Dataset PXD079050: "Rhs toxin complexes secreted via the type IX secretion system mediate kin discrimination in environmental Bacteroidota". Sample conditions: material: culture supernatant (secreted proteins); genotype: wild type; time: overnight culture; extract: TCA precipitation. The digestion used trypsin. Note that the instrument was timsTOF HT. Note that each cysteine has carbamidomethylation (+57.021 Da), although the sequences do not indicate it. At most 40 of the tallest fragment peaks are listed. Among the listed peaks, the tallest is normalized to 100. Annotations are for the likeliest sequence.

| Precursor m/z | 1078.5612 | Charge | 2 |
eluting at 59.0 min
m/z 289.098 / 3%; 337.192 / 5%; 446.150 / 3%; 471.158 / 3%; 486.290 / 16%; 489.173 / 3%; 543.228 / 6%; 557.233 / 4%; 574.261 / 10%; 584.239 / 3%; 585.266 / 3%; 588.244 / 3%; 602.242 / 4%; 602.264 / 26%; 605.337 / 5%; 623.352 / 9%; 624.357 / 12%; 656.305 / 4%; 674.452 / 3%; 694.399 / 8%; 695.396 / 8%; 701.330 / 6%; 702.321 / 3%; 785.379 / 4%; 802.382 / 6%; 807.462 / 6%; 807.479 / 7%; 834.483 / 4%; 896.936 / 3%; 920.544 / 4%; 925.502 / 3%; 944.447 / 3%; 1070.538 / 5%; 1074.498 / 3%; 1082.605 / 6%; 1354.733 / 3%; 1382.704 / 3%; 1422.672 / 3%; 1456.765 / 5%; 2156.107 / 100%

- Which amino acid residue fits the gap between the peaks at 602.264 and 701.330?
  The match is valine (V): gap 99.066, residue mass 99.068.

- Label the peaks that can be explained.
  y4: 486.290
y5: 623.352
y6: 694.399
y7: 807.479
y8: 920.544
y12: 1354.733
y15^2: 834.483
b3: 289.098
b5: 489.173
b6: 602.264
b7: 701.330
b8: 802.382
b10: 944.447
y5-H2O: 605.337
y17-H2O^2: 925.502
b5-H2O: 471.158
b6-H2O: 584.239
precursor: 2156.107

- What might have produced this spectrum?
  AGCAEIVTAAEYLIAHPEIK - 99%

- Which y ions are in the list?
  y4, y5, y6, y7, y8, y12 and y15.

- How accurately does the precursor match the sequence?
  Referenced to the computed m/z of 1078.5564, the error is +4.4 ppm.